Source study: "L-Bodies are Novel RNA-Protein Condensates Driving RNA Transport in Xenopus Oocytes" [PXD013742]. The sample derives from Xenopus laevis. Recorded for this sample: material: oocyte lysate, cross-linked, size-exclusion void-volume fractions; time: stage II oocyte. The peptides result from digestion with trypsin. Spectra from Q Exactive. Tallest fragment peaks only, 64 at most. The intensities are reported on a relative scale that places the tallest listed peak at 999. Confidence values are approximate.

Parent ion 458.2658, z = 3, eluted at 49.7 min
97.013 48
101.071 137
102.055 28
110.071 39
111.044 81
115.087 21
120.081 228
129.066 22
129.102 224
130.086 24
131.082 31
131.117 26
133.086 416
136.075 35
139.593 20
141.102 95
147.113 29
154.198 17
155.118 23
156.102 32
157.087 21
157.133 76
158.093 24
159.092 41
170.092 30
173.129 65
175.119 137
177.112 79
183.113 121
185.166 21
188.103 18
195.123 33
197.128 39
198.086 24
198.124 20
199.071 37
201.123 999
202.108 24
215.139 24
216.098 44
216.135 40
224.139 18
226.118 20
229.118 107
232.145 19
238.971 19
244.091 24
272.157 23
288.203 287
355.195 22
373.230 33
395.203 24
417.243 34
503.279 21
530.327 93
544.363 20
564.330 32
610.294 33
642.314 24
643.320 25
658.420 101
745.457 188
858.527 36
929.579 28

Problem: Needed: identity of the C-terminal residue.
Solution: Arginine, R.

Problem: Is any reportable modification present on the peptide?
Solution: The answer is no.

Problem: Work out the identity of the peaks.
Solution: 175.12 (y1 +R), 288.20 (y2 +I), 417.24 (y3 +E), 530.33 (y4 +L), 658.42 (y5 +K), 745.46 (y6 +S), 373.23 (y6++), 929.58 (y8 +AI), 229.12 (b2 +DL), 158.09 (y1-NH3), 564.33 (y10-NH3++), 201.12 (a2), 188.10 (int(QS-CO)), 198.09 (int(QS-H2O)), 198.12 (int(SK-H2O)), 216.10 (int(QS)), 216.14 (int(SK)), 272.16 (int(SAI)), 101.07 (imm Q), 102.06 (imm E)

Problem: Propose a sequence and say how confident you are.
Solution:
1. DLQSAISKLEIR (confidence 0.99)

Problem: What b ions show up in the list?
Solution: b2.

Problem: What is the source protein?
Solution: Elongation factor 1-delta (eef1d.L, A0A8J0VMP7), residues 531 to 542; the same sequence is also encoded elsewhere (other genes: 1).

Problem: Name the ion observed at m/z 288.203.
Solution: The ion observed at m/z 288.203 is y2. It represents the last 2 residues (IR), charge 1+.